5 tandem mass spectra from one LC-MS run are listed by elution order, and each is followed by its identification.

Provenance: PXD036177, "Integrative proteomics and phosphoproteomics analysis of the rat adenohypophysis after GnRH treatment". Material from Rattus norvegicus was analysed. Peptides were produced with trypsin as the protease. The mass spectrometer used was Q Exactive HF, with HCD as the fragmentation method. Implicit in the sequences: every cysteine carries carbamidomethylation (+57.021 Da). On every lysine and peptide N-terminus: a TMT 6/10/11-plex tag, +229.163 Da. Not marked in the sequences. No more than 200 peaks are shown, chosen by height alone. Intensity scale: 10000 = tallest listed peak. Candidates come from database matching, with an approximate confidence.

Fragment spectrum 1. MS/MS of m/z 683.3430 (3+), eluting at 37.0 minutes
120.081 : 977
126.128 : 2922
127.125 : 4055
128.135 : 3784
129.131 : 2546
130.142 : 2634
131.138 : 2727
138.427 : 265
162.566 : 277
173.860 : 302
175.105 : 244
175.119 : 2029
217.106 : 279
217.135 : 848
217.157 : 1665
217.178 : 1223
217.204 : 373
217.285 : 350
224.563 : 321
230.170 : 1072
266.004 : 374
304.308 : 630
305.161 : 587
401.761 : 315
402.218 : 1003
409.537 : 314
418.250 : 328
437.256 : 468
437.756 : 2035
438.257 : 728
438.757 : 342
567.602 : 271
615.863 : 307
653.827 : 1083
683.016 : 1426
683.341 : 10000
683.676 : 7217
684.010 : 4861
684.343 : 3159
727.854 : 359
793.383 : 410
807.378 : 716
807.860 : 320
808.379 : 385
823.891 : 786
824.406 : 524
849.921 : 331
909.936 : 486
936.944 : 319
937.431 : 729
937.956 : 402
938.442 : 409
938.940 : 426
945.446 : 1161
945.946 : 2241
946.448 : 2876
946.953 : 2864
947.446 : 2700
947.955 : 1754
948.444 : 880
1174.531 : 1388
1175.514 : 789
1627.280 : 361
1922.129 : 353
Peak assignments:
683.341  prec+++
683.676  prec+++ isotope
684.010  prec+++ 2nd isotope
127.125  tag reporter
128.135  tag reporter
684.343  prec+++ 3rd isotope
126.128  tag reporter
131.138  tag reporter
130.142  tag reporter
129.131  tag reporter
437.756  b4++
175.119  y1
1174.531  y9
653.827  b8++
230.170  whole tag
402.218  b2
120.081  immonium F
823.891  y11++
438.257  b4++ isotope
807.378  b10++
305.161  y2-NH3
438.757  b4++ 2nd isotope
418.250  y3-NH3
ID: GDKDCTGNFCLFR, probability 90%
Theoretical neutral mass: 2047.0021 Da
Intensity explained: 65%

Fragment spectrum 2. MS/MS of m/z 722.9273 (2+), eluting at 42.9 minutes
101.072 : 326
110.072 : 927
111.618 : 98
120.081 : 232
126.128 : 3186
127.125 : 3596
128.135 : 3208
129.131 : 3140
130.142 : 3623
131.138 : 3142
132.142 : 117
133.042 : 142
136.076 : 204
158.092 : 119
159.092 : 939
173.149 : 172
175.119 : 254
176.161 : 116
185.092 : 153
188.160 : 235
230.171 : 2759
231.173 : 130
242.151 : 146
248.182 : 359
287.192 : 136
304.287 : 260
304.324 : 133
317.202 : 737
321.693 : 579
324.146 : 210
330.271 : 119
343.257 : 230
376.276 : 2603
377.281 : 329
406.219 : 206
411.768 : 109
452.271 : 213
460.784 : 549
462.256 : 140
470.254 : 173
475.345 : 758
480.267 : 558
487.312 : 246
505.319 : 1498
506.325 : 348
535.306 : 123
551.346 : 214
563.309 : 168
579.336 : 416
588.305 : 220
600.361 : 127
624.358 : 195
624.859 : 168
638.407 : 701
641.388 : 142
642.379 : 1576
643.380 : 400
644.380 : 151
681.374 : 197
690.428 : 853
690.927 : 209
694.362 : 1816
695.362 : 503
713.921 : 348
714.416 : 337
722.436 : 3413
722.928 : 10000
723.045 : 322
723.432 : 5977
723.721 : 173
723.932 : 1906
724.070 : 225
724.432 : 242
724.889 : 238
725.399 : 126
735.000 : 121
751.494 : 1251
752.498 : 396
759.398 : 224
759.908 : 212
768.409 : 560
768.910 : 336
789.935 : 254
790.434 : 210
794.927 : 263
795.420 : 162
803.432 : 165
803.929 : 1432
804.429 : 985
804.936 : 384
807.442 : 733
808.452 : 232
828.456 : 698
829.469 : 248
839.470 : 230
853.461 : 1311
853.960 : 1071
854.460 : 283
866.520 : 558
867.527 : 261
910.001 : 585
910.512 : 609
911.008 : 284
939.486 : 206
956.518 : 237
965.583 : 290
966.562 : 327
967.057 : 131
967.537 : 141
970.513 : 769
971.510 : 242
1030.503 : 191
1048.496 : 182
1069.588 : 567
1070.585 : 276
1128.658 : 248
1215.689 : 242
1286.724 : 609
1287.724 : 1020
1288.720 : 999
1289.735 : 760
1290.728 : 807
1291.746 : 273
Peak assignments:
722.928  prec++
723.432  prec++ isotope
130.142  tag reporter
127.125  tag reporter
128.135  tag reporter
126.128  tag reporter
131.138  tag reporter
129.131  tag reporter
230.171  whole tag
376.276  y1
723.932  prec++ 2nd isotope
694.362  b4
751.494  y4
970.513  b6
475.345  y2
317.202  b1
807.442  b5
638.407  y3
1069.588  b7
866.520  y5
480.267  b2
695.362  b4 isotope
579.336  b3
752.498  y4 isotope
713.921  prec-H2O++
714.416  prec-H2O++ isotope
377.281  y1 isotope
965.583  y6
1070.585  b7 isotope
867.527  y5 isotope
1128.658  y7
971.510  b6 isotope
724.432  prec++ 3rd isotope
808.452  b5 isotope
551.346  a3
452.271  a2
136.076  immonium Y
462.256  b2-H2O
231.173  whole tag isotope
132.142  tag reporter isotope
ID: SYVDLYVK, probability 99%
Theoretical neutral mass: 1443.8379 Da
Intensity explained: 62%

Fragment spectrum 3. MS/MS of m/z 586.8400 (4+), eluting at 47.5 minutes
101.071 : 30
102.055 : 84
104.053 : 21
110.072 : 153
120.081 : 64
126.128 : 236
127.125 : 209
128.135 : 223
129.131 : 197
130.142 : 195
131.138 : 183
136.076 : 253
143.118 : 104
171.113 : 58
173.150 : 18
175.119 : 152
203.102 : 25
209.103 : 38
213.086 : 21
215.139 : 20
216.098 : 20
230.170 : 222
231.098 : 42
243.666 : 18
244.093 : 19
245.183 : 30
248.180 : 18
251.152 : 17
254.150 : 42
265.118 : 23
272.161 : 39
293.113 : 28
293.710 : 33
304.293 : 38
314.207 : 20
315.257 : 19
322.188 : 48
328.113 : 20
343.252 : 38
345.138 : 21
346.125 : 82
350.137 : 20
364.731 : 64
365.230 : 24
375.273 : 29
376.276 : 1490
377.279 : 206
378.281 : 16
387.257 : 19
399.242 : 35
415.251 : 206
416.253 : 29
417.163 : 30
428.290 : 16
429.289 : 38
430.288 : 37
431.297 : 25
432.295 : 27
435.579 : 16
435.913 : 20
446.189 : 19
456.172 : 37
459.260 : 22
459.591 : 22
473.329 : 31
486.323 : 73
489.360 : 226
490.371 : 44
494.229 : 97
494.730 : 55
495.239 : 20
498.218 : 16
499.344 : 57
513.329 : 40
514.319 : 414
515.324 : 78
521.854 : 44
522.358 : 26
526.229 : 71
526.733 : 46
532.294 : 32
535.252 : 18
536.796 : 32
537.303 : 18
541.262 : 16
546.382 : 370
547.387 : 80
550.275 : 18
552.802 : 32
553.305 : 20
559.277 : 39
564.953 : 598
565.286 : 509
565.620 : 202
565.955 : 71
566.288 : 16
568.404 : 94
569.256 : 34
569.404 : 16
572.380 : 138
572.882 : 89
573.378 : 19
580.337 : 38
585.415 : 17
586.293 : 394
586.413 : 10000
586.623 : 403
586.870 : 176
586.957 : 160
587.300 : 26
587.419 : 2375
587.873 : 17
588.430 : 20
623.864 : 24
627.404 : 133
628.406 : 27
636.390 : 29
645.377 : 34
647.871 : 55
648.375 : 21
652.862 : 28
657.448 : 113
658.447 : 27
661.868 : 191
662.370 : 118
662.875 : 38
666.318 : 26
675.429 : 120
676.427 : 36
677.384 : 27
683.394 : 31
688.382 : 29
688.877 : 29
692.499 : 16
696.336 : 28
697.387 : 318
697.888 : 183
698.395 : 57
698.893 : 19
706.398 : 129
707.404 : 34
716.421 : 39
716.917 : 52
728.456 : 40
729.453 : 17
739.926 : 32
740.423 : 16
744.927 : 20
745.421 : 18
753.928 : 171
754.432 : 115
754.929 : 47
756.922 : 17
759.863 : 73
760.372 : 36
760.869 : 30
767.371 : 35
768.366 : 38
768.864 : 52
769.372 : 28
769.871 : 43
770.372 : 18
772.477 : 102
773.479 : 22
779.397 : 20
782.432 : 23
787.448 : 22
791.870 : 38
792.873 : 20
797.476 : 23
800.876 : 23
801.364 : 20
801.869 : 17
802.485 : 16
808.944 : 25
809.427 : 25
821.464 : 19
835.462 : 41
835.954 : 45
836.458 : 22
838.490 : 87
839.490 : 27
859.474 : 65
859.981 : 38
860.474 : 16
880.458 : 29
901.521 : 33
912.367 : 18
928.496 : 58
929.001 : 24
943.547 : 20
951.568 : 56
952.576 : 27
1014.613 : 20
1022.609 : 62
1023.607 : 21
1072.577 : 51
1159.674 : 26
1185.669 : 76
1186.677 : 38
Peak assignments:
376.276  y1
514.319  b3
546.382  y3
697.387  b11++
136.076  immonium Y
126.128  tag reporter
489.360  y2
128.135  tag reporter
230.170  whole tag
127.125  tag reporter
377.279  y1 isotope
415.251  b2
129.131  tag reporter
130.142  tag reporter
661.868  b10++
697.888  b11++ isotope
131.138  tag reporter
753.928  b12++
110.072  immonium H
627.404  b4
675.429  y4
662.370  b10++ isotope
754.432  b12++ isotope
143.118  internal-GL-CO
838.490  y5
102.055  immonium E
547.387  y3 isotope
515.324  b3 isotope
1185.669  b9
486.323  a3
859.474  y13++
1022.609  y7
171.113  internal-GL
928.496  b15++
698.395  b11++ 2nd isotope
951.568  y6
1072.577  b8
322.188  internal-LHA
754.929  b12++ 2nd isotope
835.462  b13++
728.456  b5
859.981  y13++ isotope
1186.677  b9 isotope
209.103  internal-HA
580.337  y8++
662.875  b10++ 2nd isotope
676.427  y4 isotope
101.071  immonium Q
245.183  y2++
688.382  b11-H2O++
416.253  b2 isotope
293.113  internal-YE
652.862  b10-H2O++
839.490  y5 isotope
952.576  y6 isotope
628.406  b4 isotope
1159.674  y8
808.944  y12++
929.001  b15++ isotope
797.476  b6-H2O
265.118  internal-YE-CO
345.138  internal-SQE
1023.607  y7 isotope
350.137  internal-YEG
215.139  internal-LT
744.927  b12-H2O++
943.547  b7
314.207  internal-VLT
216.098  internal-SQ
821.464  y5-NH3
446.189  internal-TSQE
387.257  a2
698.893  b11++ 3rd isotope
251.152  internal-LH
756.922  y11-NH3++
729.453  b5 isotope
378.281  y1 2nd isotope
ID: GQVLTSQELHALYEGLK, probability 99%
Theoretical neutral mass: 2343.3204 Da
Intensity explained: 30%

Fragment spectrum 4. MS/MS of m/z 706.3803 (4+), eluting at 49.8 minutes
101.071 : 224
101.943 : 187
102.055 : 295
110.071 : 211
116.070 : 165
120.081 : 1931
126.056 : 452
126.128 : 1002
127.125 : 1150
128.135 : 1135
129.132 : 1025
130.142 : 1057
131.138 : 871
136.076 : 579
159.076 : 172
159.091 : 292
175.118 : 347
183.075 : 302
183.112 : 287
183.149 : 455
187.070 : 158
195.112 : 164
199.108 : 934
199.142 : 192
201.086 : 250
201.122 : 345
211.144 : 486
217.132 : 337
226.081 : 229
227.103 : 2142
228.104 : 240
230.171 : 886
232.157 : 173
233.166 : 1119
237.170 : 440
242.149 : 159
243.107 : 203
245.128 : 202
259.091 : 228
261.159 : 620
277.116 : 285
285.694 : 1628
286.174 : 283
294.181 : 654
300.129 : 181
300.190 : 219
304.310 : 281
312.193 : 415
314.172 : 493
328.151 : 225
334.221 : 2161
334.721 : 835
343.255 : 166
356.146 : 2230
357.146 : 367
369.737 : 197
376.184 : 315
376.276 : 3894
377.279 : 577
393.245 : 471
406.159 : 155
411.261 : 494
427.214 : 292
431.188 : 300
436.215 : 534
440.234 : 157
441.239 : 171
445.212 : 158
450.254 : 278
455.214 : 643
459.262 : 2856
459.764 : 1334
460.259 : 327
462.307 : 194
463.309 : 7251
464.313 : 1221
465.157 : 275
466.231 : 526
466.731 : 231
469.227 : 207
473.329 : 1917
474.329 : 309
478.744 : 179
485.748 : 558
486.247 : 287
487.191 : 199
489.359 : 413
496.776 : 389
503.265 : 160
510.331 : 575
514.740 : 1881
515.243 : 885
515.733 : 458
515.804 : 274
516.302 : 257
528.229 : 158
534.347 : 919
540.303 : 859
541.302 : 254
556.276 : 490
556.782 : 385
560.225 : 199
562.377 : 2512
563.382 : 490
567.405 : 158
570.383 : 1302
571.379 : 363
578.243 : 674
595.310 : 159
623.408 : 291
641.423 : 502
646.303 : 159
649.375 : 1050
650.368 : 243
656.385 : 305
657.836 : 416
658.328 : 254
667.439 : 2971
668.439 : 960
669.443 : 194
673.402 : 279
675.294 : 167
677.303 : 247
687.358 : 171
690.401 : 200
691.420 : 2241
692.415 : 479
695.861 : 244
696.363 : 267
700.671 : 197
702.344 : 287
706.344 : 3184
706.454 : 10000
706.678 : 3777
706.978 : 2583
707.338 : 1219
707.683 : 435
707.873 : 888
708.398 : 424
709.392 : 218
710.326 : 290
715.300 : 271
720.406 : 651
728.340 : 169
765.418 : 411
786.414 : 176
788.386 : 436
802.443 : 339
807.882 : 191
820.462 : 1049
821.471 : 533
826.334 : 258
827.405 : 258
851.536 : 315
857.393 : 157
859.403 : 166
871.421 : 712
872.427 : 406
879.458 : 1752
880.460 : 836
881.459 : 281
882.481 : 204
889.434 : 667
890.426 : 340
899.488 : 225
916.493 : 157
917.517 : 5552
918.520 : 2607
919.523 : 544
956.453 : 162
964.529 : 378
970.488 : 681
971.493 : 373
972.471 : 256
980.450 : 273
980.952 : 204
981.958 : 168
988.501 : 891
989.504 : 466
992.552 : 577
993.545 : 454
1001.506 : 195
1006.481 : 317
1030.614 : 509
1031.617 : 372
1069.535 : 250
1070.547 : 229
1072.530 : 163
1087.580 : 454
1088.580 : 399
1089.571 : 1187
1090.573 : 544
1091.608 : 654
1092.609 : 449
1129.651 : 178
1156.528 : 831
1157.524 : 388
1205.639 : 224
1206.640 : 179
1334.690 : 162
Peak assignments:
376.276  y1
667.439  y4
334.221  y4++
120.081  immonium F
473.329  y2
879.458  b6
285.694  y3++
570.383  y3
127.125  tag reporter
128.135  tag reporter
130.142  tag reporter
129.132  tag reporter
126.128  tag reporter
668.439  y4 isotope
230.171  whole tag
131.138  tag reporter
540.303  b2
880.460  b6 isotope
334.721  y4++ isotope
294.181  internal-VPP
1091.608  b8
136.076  immonium Y
992.552  b7
377.279  y1 isotope
1092.609  b8 isotope
237.170  y2++
708.398  b4
765.418  b5
496.776  y7-NH3++
474.329  y2 isotope
102.055  immonium E
881.459  b6 2nd isotope
541.302  b2 isotope
1205.639  b9
101.071  immonium Q
243.107  internal-AGN
669.443  y4 2nd isotope
300.129  internal-NQG
1206.640  b9 isotope
406.159  internal-FEE
ID: YFPAGNIVNQGFFEENVPPPK, probability 99%
Theoretical neutral mass: 2821.4845 Da
Intensity explained: 26%
Protein: Golgi-associated plant pathogenesis-related protein 1 (Glipr2, A0A8I5ZKH6)
Protein positions: 149-169
Species: Rattus norvegicus

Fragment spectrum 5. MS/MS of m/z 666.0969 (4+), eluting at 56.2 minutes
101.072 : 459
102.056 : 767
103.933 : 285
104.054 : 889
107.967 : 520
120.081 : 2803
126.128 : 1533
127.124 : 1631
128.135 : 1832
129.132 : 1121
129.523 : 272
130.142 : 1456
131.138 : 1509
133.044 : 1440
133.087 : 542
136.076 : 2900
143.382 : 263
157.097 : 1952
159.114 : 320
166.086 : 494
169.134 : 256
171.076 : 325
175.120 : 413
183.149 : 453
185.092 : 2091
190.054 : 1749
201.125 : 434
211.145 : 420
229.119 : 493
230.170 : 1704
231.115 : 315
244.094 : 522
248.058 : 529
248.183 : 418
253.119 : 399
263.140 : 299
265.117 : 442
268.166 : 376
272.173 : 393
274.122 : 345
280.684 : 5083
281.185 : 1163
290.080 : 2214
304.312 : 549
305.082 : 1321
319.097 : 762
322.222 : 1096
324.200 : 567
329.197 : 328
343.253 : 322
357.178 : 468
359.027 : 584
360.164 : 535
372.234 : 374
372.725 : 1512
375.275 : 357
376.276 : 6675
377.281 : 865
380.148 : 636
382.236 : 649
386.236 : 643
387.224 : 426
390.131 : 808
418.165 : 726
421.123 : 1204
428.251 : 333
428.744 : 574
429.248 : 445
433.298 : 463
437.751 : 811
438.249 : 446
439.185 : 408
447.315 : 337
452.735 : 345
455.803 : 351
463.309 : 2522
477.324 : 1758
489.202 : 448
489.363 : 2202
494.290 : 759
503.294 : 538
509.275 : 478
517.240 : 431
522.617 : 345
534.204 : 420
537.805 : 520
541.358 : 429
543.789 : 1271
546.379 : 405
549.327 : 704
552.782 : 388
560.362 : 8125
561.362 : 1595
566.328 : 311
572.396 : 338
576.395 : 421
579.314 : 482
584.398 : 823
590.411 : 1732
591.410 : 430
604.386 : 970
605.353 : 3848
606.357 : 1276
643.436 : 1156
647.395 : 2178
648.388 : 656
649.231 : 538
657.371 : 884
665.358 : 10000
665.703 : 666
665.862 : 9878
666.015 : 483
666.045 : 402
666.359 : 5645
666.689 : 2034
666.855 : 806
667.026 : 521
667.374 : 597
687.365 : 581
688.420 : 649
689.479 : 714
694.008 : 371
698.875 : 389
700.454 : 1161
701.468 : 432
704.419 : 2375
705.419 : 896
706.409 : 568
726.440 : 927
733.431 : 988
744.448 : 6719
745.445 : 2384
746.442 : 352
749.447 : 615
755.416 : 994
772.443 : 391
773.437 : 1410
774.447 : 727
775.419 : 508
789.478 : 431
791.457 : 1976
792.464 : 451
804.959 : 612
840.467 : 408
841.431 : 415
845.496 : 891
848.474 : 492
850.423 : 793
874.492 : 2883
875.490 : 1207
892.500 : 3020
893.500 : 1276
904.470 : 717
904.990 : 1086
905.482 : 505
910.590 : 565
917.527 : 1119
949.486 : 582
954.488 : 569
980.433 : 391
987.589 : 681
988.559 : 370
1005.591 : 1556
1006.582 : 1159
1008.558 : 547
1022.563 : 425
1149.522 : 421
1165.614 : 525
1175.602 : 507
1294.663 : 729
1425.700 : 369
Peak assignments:
560.362  y3
744.448  y5
376.276  y1
280.684  y3++
605.353  b3
892.500  b6
136.076  immonium Y
874.492  b6-H2O
120.081  immonium F
463.309  y2
704.419  b4
290.080  internal-CE
647.395  y4
185.092  internal-PS
791.457  b5
157.097  internal-PS-CO
128.135  tag reporter
230.170  whole tag
127.124  tag reporter
561.362  y3 isotope
1005.591  b7
126.128  tag reporter
372.725  y5++
131.138  tag reporter
130.142  tag reporter
133.044  immonium C(cam)
773.437  b5-H2O
606.357  b3 isotope
893.500  b6 isotope
875.490  b6-H2O isotope
421.123  internal-CEM
281.185  y3++ isotope
129.132  tag reporter
726.440  y5-H2O
705.419  b4 isotope
845.496  y6
104.054  immonium M
377.281  y1 isotope
102.056  immonium E
1294.663  b9
774.447  b5-H2O isotope
380.148  internal-DYT
324.200  y4++
1008.558  y7
1165.614  b8
229.119  internal-ID
792.464  b5 isotope
489.202  internal-EMLD
265.117  internal-YT
201.125  internal-ID-CO
534.204  internal-LCEM
272.173  y3-NH3++
1425.700  b10
274.122  internal-LC
ID: FIDVSTLCEMLDYTPSPSK, probability 99%
Theoretical neutral mass: 2660.3483 Da
Intensity explained: 49%
Protein: Mannose-6-phosphate isomerase (Mpi, Q68FX1)
Protein positions: 302-320
Species: Rattus norvegicus